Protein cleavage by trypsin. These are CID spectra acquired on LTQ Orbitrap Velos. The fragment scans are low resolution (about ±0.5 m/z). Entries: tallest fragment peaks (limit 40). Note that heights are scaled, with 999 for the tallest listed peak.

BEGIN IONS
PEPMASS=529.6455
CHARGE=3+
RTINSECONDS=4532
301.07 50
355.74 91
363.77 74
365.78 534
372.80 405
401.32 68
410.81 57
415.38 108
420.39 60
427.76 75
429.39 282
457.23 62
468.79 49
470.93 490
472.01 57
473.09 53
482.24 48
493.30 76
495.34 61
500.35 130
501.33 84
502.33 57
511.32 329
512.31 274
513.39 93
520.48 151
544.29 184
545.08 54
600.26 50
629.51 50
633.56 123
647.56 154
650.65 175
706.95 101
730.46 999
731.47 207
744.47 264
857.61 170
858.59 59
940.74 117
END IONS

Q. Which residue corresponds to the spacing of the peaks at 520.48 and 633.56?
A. It works out to 113.08, which fits leucine or isoleucine (L/I) (residue mass 113.08).

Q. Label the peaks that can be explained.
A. {"520.48": "y4", "633.56": "y5", "730.46": "y6", "365.78": "y6++", "940.74": "y8", "470.93": "y8++", "544.29": "y9++", "650.65": "y11++", "706.95": "y12++", "401.32": "b4", "500.35": "b5", "647.56": "b6", "744.47": "b7", "372.80": "b7++", "857.61": "b8", "429.39": "b8++", "629.51": "b6-H2O", "420.39": "b8-H2O++", "731.47": "y6 iso1", "858.59": "b8 iso1"}

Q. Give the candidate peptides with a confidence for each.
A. SSIIVFPLPLEMLK
Confidence: confident, 99%

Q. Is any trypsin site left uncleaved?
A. None.

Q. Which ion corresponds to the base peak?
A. m/z 730.46 is assigned as y6, that is, the last 6 residues (PLEMLK), charge 1+.

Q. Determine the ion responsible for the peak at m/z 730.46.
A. That peak, m/z 730.46, is y6: the last 6 residues (PLEMLK), charge 1+.